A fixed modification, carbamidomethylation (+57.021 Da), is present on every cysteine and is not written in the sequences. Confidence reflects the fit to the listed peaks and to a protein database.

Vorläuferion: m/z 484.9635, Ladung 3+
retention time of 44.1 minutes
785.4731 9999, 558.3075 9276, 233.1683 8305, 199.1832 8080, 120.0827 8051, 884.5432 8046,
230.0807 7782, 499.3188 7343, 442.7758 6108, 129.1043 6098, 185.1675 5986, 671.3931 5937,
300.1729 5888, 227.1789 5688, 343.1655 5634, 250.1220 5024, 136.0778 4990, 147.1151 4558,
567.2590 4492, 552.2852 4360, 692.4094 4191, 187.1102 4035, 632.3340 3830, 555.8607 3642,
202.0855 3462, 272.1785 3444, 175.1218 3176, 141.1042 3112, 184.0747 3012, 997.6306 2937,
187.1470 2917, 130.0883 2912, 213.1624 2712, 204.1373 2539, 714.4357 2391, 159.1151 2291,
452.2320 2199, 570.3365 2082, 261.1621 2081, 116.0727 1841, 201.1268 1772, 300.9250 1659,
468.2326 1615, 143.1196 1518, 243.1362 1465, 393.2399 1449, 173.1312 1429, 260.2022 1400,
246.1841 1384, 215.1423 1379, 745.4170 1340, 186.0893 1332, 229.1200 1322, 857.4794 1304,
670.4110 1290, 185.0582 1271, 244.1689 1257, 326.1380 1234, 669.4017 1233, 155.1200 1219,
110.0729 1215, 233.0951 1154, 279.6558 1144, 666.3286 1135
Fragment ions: 129.10 = y1-H2O, 130.09 = y1-NH3, 147.12 = y1, 187.11 = y2-NH3, 202.09 = a2, 204.14 = y2, 230.08 = b2, 326.14 = b3-NH3, 343.17 = b3, 393.24 = y8^2, 442.78 = y9^2, 499.32 = y10^2, 555.86 = y11^2, 714.44 = y7, 785.47 = y8, 884.54 = y9, 997.63 = y10
Top hit: NDLIIVAARPSVGK
Match confidence: 99%
Other contenders: none
Elemental formula: C64H113N19O19; Precursor mass error: +15.6 ppm; Backbone bonds with an ion: 8 of 13; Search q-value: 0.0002; From protein: Replicative DNA helicase (dnaC, A0A1D2LGJ3); Taxon: Brochothrix thermosphacta; Observed mass: 1451.869 Da

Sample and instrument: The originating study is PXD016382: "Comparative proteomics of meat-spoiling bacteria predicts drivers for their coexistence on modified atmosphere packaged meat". Sample details: material: bacterial cells; medium: meat simulation medium; time: exponential growth phase. The sample was digested using trypsin. MS2 spectra: HCD, acquired on Q Exactive HF-X.